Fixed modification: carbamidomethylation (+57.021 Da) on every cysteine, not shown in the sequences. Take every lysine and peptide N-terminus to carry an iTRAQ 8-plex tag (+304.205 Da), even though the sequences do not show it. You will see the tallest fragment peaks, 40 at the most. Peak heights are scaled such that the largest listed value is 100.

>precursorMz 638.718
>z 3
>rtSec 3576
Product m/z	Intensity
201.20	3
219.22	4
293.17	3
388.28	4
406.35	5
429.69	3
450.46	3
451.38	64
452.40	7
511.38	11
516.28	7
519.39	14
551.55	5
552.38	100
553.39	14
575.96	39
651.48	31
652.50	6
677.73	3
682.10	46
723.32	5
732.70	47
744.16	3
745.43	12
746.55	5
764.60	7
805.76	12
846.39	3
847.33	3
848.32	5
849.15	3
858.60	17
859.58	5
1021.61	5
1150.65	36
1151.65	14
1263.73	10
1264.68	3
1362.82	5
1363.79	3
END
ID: TLPELYELVTK
Confidence in the match: secure
Chemical formula: C75[13C]14H148N18[15N]2O25 | Theoretical neutral mass: 1913.1335 Da | Share of listed intensity explained: 87% | Cleavages seen: 9 of 10 | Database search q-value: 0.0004 | Protein: Plasma alpha-L-fucosidase (Fuca2, Q6AYS4) | Residues: 201-211 | Neutral mass: 1913.132 Da | Order not fixed by the main ion series: P3-E4
Annotation:
m/z 406.35: b1
m/z 451.38: y1
m/z 452.40: y1 M+1
m/z 511.38: b6^2
m/z 519.39: b2
m/z 552.38: y2
m/z 553.39: y2 M+1
m/z 575.96: b7^2
m/z 651.48: y3
m/z 652.50: y3 M+1
m/z 682.10: b9^2
m/z 732.70: b10^2
m/z 745.43: b4
m/z 764.60: y4
m/z 858.60: b5
m/z 859.58: b5 M+1
m/z 1021.61: b6
m/z 1150.65: b7
m/z 1151.65: b7 M+1
m/z 1263.73: b8
m/z 1264.68: b8 M+1
m/z 1362.82: b9
m/z 1363.79: b9 M+1

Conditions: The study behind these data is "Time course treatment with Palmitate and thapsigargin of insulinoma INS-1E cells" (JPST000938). The origin of the sample is Rattus rattus. Digestion: trypsin. The fragmentation method was CID, and the measurements were made on LTQ Orbitrap Velos. Expect fragment mass errors of up to 0.5 m/z.